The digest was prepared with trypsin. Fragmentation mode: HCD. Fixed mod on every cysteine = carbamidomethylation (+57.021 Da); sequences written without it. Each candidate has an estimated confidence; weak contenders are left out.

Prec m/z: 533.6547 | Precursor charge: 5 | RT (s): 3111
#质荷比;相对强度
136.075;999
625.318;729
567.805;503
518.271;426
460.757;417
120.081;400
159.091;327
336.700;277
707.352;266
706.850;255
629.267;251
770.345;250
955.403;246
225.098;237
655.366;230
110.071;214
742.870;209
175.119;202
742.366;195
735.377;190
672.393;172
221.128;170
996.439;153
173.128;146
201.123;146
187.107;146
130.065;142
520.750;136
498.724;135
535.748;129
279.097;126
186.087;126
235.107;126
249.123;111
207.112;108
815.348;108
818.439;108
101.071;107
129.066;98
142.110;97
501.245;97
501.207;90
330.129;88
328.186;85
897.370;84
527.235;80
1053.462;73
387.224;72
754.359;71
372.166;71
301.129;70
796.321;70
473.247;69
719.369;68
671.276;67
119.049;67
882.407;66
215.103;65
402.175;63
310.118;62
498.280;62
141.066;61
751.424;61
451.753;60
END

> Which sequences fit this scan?
VTYHPDGPEGQAYDVDFTPPFRR - high

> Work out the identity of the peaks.
* 101.071 = immonium Q
* 110.071 = immonium H
* 120.081 = immonium F
* 136.075 = immonium Y
* 173.128 = a_2
* 175.119 = y_1
* 186.087 = GQ internal
* 187.107 = DV-28 internal
* 201.123 = b_2
* 207.112 = AY-28 internal
* 215.103 = DV internal
* 221.128 = FT-28 internal
* 235.107 = AY internal
* 249.123 = FT internal
* 279.097 = YD internal
* 301.129 = YH internal
* 328.186 = y_5-17^2
* 330.129 = DVD internal
* 336.700 = y_5^2
* 387.224 = y_6^2
* 402.175 = TYH internal
* 451.753 = y_7-18^2
* 460.757 = y_7^2
* 473.247 = a_4
* 498.280 = PPFR internal
* 498.724 = b_9^2
* 501.245 = b_4
* 518.271 = y_8^2
* 527.235 = b_10^2
* 567.805 = y_9^2
* 625.318 = y_10^2
* 655.366 = y_5-17
* 672.393 = y_5
* 706.850 = y_11^2
* 707.352 = y_11^2+i
* 742.366 = y_12^2
* 742.870 = y_12^2+i
* 770.345 = b_7
* 996.439 = b_9
* 1053.462 = b_10

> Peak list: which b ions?
b2, b4, b7, b9 and b10.